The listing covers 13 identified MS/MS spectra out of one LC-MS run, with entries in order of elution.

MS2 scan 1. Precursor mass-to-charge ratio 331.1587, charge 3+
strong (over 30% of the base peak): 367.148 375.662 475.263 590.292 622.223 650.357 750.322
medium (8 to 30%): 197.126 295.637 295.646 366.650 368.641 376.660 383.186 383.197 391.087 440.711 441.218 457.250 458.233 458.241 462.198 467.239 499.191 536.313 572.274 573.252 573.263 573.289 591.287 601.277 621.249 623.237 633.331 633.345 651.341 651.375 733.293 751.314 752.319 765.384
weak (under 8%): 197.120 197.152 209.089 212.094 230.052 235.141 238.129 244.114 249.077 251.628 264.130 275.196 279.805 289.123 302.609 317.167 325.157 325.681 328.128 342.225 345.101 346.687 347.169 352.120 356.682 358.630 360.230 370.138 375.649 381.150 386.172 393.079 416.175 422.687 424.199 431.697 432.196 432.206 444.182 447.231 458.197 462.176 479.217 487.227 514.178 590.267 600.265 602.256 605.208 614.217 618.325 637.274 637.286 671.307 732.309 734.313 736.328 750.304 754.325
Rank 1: QIC[Carbamidomethyl]DDRGK
ID confidence: very high, 99%
Not ruled out: none found
Modifications: carbamidomethylation on C3
Elemental formula: C38H66N14O15S
Precursor neutral mass: 990.454 Da
Explained peaks: y5^2 (295.646) | parent-18^3 (325.157) | y3-18 (342.225) | y3 (360.230) | y6-17^2 (367.148) | y6^2 (375.662) | y7^2 (432.206) | internal DDRG (444.182) | y4-18 (457.250) | y4-17 (458.233) | y4 (475.263) | b4-18 (499.191) | y5-18 (572.274) | y5-17 (573.263) | y5 (590.292) | b5-18 (614.217) | y6-18 (732.309) | y6-17 (733.293) | y6 (750.322)

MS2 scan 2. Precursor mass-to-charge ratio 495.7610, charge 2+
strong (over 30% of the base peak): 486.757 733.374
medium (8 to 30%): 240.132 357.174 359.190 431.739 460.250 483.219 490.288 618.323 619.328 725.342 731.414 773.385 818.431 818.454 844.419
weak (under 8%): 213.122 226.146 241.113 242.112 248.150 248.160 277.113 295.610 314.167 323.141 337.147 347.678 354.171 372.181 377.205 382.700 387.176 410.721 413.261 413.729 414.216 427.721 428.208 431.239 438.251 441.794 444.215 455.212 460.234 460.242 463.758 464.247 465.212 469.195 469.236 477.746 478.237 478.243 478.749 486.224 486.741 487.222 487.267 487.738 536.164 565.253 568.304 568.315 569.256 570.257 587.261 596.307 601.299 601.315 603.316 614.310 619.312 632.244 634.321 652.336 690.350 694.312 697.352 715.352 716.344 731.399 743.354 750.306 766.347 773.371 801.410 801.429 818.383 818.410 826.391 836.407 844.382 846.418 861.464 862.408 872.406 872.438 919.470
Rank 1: EKNELETK
ID confidence: very high, 99%
Not ruled out: none found
Modifications: none
Elemental formula: C41H71N11O17
Precursor neutral mass: 989.507 Da
Explained peaks: b2-18 (240.132) | b4-18^2 (242.112) | y2 (248.160) | b3-18 (354.171) | internal NEL (357.174) | y3-18 (359.190) | b3 (372.181) | y3 (377.205) | y7^2 (431.239) | b4-18 (483.219) | parent-18^2 (486.757) | y4 (490.288) | b5-18 (596.307) | y5-18 (601.315) | b5 (614.310) | y5 (619.328) | y6-18 (715.352) | y6-17 (716.344) | b6-18 (725.342) | y6 (733.374) | b6 (743.354) | b7-18 (826.391) | b7 (844.419) | y7 (861.464)

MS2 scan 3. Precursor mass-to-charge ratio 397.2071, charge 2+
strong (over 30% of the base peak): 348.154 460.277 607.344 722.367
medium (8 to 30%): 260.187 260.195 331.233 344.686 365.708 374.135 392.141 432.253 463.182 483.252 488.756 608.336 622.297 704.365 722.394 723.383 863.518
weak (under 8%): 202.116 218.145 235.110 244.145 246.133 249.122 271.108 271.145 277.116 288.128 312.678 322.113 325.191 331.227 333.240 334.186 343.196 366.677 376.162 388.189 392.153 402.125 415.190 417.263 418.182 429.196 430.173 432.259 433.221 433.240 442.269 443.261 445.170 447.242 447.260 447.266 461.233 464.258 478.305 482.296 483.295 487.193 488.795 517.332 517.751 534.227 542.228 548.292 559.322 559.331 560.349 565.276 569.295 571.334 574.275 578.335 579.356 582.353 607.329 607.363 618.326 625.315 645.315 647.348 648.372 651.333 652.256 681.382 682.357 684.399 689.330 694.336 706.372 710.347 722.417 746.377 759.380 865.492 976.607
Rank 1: ADFEAIK
ID confidence: very high, 98%
Not ruled out: none found
Modifications: none
Elemental formula: C36H56N8O12
Precursor neutral mass: 792.400 Da
Explained peaks: y2 (260.195) | y3 (331.233) | internal FEA (348.154) | y4-18 (442.269) | b4-18 (445.170) | y4 (460.277) | b4 (463.182) | b5 (534.227) | y5 (607.344) | y6-18 (704.365) | y6 (722.367)

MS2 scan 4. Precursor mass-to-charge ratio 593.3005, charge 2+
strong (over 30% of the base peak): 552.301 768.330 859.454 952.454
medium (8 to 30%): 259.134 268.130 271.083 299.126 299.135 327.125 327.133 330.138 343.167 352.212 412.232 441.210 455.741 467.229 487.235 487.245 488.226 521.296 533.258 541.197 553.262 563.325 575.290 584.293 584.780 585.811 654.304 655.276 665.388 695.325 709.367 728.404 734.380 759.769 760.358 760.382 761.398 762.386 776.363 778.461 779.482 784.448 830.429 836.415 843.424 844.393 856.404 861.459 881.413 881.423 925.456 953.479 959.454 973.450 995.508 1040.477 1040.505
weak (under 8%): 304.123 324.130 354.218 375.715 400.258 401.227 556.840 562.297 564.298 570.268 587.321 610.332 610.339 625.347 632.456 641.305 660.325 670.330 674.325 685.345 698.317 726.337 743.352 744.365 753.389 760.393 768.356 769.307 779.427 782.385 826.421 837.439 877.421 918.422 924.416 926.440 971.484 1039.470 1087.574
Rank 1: ARDYFDIASK
ID confidence: very high, 98%
Not ruled out: none found
Modifications: none
Elemental formula: C53H80N14O17
Precursor neutral mass: 1184.586 Da
Explained peaks: y4-18 (400.258) | b7^2 (441.210) | b4-18 (488.226) | parent-18^2 (584.293) | parent-17^2 (584.780) | b6 (768.330) | y7 (843.424) | b7 (881.413) | b8 (952.454)

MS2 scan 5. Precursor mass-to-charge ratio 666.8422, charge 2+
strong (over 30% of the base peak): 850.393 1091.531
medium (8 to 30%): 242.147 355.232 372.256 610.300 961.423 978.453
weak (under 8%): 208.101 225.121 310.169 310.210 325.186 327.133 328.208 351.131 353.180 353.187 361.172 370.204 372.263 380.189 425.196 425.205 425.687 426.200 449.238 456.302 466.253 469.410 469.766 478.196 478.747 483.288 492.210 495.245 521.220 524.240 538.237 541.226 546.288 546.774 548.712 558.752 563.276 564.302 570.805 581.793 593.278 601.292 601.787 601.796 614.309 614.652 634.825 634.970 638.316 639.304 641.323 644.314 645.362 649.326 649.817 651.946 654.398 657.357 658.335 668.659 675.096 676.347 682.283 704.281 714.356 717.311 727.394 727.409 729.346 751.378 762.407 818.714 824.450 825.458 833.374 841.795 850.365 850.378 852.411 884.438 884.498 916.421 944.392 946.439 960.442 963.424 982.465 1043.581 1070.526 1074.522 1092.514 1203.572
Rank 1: IQLQPDNVDYK
ID confidence: very high, 99%
Not ruled out: none found
Modifications: none
Elemental formula: C59H93N15O20
Precursor neutral mass: 1331.670 Da
Explained peaks: b2-17 (225.121) | b2 (242.147) | b3 (355.232) | y3 (425.205) | internal PDNV (426.200) | b4 (483.288) | internal NVDY (492.210) | internal PDNVD (541.226) | y10-18^2 (601.292) | y10-17^2 (601.787) | y10-18^2 13C (601.796) | y10^2 (610.300) | y5 (638.316) | parent-17^2 (658.335) | y7-17 (833.374) | y7 (850.393) | y8-18 (960.442) | y8-17 (961.423) | y8 (978.453) | y9-17 (1074.522) | y9 (1091.531)

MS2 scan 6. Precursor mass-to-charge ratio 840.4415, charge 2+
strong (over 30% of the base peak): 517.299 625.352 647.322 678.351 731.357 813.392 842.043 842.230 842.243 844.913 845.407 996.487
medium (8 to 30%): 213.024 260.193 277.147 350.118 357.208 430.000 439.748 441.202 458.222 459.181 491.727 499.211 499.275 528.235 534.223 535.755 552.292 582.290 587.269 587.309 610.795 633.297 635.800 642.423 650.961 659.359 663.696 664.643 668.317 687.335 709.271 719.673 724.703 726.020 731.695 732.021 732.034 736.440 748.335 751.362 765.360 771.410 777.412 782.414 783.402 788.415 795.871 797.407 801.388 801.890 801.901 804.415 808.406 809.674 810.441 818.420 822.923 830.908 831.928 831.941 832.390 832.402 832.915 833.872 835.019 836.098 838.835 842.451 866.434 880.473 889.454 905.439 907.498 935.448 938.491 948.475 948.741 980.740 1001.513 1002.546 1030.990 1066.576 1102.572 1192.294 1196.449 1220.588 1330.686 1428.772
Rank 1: NHVDLVEQIDGAEIK
ID confidence: high, 85%
Not ruled out: none found
Modifications: none
Elemental formula: C72H118N20O26
Precursor neutral mass: 1678.868 Da
Explained peaks: y2 (260.193) | y5-18 (499.275) | y5 (517.299) | b10^2 (582.290) | b11^2 (610.795) | b6 (678.351) | y14^2 (783.402) | parent-17^2 (831.928) | b8 (935.448) | b11 (1220.588) | y13 (1428.772)

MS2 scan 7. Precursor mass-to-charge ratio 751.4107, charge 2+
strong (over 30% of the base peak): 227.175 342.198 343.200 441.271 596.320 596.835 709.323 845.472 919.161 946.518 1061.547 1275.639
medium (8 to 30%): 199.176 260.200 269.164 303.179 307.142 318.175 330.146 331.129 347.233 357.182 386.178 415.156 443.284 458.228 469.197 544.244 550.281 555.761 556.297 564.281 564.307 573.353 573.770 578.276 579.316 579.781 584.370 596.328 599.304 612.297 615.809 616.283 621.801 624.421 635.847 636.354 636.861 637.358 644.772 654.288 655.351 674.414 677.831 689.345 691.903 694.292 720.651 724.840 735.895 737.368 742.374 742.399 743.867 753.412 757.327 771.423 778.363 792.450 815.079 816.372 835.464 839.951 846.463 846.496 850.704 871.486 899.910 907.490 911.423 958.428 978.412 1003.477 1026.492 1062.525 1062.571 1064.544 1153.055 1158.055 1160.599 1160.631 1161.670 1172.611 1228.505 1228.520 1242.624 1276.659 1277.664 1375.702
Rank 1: LIDVDTGNTIAEIK
ID confidence: very high, 99%
Not ruled out: none found
Modifications: none
Elemental formula: C65H112N16O24
Precursor neutral mass: 1500.807 Da
Explained peaks: b2 (227.175) | y2 (260.200) | b3 (342.198) | b4 (441.271) | b5 (556.297) | y5 (573.353) | y6 (674.414) | parent-18^2 (742.399) | y7-17 (771.423) | y8 (845.472) | y9 (946.518) | y10 (1061.547) | y11 (1160.631) | b12 (1242.624) | y12 (1275.639)

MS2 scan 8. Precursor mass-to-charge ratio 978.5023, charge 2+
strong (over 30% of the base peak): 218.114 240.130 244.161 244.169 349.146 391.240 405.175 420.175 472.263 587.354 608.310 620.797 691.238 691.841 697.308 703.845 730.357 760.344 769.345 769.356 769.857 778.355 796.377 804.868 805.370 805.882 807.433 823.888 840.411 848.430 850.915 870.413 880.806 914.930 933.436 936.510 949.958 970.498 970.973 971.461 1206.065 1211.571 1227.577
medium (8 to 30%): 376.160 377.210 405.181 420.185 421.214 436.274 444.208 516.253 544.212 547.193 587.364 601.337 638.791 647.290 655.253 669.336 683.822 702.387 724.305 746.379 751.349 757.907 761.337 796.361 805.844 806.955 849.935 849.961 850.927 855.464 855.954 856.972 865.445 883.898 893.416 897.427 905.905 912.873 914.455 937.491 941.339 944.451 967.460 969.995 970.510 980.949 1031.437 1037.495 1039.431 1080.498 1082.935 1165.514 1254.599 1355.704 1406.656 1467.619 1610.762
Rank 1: EKPALYYSMQGTPVFPK
ID confidence: high, 90%
Not ruled out: none found
Modifications: none
Elemental formula: C92H138N20O25S
Precursor neutral mass: 1954.990 Da
Explained peaks: b2-18 (240.130) | y2 (244.169) | y3 (391.240) | y5 (587.354) | b6 (702.387) | b7-17 (848.430) | y15^2 (849.935) | y8-18 (855.464) | b7 (865.445) | parent-17^2 (969.995) | parent-17^2 13C (970.498) | b10 (1211.571) | y11 (1254.599)

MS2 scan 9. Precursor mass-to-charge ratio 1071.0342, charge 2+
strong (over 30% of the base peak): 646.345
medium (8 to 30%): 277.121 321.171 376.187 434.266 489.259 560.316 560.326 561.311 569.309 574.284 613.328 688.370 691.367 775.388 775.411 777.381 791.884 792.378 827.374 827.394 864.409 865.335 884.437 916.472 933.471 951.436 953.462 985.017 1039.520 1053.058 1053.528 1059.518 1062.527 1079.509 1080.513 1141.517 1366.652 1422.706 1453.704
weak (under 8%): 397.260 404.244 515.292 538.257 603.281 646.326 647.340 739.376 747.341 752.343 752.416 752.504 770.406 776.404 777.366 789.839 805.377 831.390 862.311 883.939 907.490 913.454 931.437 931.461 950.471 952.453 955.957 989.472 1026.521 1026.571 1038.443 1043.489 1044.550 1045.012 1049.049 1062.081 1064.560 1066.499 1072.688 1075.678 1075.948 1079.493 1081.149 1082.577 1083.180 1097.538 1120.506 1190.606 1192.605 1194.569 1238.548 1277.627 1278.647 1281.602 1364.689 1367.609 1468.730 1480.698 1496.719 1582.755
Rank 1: FEVLAQSSSLQSSMPDLSSK
ID confidence: very high, 99%
Not ruled out: none found
Modifications: none
Elemental formula: C91H149N23O34S
Precursor neutral mass: 2140.054 Da
Explained peaks: b2 (277.121) | y3 (321.171) | b3 (376.187) | y4 (434.266) | b5 (560.316) | y6 (646.345) | b6 (688.370) | b7 (775.388) | y7 (777.381) | y8 (864.409) | b9-18 (931.461) | y9 (951.436) | b10-18 (1044.550) | b10 (1062.527) | y10 (1079.509) | b11 (1190.606) | y11 (1192.605) | b12 (1277.627) | b13 (1364.689) | y13 (1366.652) | y14 (1453.704)

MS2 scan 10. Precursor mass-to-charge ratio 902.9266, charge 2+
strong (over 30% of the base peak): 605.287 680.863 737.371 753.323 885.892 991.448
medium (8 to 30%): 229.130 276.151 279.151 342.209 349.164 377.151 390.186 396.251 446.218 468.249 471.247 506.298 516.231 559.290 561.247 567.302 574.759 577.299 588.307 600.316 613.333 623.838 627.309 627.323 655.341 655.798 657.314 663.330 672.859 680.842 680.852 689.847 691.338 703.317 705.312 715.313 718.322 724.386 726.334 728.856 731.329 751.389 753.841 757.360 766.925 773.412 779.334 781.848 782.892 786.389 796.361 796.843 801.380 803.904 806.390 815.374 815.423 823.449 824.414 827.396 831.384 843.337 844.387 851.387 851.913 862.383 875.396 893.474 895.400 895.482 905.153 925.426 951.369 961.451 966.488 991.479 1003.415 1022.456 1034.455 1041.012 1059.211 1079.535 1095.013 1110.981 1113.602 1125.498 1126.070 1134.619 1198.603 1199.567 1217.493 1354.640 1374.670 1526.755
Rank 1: EVLEDEVFSMGTGTYK
ID confidence: high, 90%
Not ruled out: none found
Modifications: none
Elemental formula: C79H121N17O29S
Precursor neutral mass: 1803.839 Da
Explained peaks: b3 (342.209) | y4 (468.249) | b4 (471.247) | b6 (715.313) | y7 (757.360) | b7-18 (796.361) | y8 (844.387) | b8 (961.451) | y9 (991.448)

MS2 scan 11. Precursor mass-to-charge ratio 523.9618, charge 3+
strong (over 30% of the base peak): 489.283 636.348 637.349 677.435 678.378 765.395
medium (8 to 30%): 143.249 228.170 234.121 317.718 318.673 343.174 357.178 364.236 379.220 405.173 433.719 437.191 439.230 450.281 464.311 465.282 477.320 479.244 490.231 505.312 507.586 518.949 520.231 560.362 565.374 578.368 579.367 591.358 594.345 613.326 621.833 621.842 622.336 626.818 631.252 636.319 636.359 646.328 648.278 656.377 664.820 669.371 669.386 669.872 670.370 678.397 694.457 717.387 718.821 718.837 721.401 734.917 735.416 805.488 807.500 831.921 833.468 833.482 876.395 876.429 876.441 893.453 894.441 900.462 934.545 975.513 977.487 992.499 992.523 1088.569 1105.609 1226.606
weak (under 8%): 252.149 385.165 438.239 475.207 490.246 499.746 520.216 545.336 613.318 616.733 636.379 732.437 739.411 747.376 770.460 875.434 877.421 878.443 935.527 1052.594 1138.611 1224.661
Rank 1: TIIHLVQEFGWVK
ID confidence: very high, 99%
Not ruled out: none found
Modifications: none
Elemental formula: C76H116N18O18
Precursor neutral mass: 1568.864 Da
Explained peaks: y2-18 (228.170) | y5^2 (318.673) | internal GWV (343.174) | internal VQE (357.178) | internal IIH (364.236) | b4 (465.282) | internal IIHL (477.320) | y4 (489.283) | internal FGWV (490.246) | internal EFGW (520.216) | b5-18 (560.362) | b5 (578.368) | y10-17^2 (613.318) | y10^2 (621.833) | y10^2 13C (622.336) | y5 (636.348) | y11-18^2 (669.371) | y11-17^2 (669.872) | y11-17^2 13C (670.370) | b6 (677.435) | y11^2 (678.378) | y12^2 (734.917) | y12^2 13C (735.416) | y6-18 (747.376) | y6 (765.395) | b7 (805.488) | y7-18 (875.434) | y7-17 (876.429) | y7 (893.453) | b8 (934.545) | y8 (992.523) | y9-17 (1088.569) | y9 (1105.609) | b10 (1138.611) | y10-18 (1224.661)

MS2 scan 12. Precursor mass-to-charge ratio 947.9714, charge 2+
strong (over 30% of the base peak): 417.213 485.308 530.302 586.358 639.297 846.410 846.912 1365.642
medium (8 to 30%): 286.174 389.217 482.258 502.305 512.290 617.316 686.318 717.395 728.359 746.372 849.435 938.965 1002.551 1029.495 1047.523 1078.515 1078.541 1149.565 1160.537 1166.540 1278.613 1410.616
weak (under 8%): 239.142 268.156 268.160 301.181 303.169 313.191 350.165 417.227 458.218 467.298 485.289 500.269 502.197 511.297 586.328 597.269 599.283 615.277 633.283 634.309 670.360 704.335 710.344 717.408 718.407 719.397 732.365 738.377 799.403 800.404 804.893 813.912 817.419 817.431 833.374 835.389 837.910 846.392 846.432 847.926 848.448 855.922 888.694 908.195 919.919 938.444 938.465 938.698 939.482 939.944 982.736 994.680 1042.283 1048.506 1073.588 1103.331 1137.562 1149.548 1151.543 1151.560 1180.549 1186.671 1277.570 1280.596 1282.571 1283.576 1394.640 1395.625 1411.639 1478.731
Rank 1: IATMISEAETMMTPLQK
ID confidence: very high, 99%
Not ruled out: none found
Modifications: none
Elemental formula: C80H139N19O27S3
Precursor neutral mass: 1893.928 Da
Explained peaks: b3-18 (268.160) | b3 (286.174) | b4 (417.213) | y4-18 (467.298) | y4 (485.308) | a5 (502.305) | b5-18 (512.290) | b5 (530.302) | y5 (586.358) | y6 (717.395) | b7-18 (728.359) | b7 (746.372) | b8-18 (799.403) | b8 (817.419) | y15-18^2 (846.912) | y7 (848.448) | y15^2 (855.922) | parent-18^2 (938.965) | b10-18 (1029.495) | b10 (1047.523) | y9 (1078.515) | y10 (1149.565) | b11-18 (1160.537) | y11 (1278.613) | y12 (1365.642) | b13 (1410.616) | y13 (1478.731)

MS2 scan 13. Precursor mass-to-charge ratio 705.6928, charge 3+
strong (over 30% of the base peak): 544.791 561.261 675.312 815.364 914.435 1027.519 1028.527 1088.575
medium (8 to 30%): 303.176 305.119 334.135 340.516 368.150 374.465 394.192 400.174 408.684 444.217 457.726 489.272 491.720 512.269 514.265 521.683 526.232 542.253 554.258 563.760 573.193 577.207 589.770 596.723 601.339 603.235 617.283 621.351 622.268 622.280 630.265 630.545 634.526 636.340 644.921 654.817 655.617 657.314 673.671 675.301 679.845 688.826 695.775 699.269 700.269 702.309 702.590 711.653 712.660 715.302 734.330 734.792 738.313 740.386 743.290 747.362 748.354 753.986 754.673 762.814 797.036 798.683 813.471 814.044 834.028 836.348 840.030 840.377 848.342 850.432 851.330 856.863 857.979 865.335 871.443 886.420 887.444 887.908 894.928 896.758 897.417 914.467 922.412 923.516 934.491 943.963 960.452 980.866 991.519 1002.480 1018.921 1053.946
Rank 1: SDTHLNFVIPGANLFINDK
ID confidence: high, 90%
Not ruled out: none found
Modifications: none
Elemental formula: C96H147N25O29
Precursor neutral mass: 2114.057 Da
Explained peaks: b8^2 (457.726) | y4 (489.272) | b9^2 (514.265) | y10^2 (544.791) | b5 (554.258) | y11^2 (601.339) | y5 (636.340) | b14^2 (740.386) | b7 (815.364) | b8-17 (897.417) | b8 (914.435) | y8 (934.491) | y9 (991.519) | b9 (1027.519) | b9 13C (1028.527) | y10 (1088.575)

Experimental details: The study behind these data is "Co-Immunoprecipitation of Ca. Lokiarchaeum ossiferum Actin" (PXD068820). Species: Candidatus Lokiarchaeum ossiferum. Mild formaldehyde crosslinking, detergent lysis, anti-Lokiactin or IgG magnetic-bead IP; on-bead LysC/trypsin digestion, C18 StageTips; nanoLC (Aurora C18, 60 min gradient) on timsTOF HT in DDA-PASEF mode; FragPipe label-free quantification. Conditions of this sample: material: formaldehyde-crosslinked cell lysate; treatment: anti-Lokiactin antibody pull-down; extract: immunoprecipitation, on-bead digest. Proteins were digested with trypsin. Data were collected on timsTOF HT.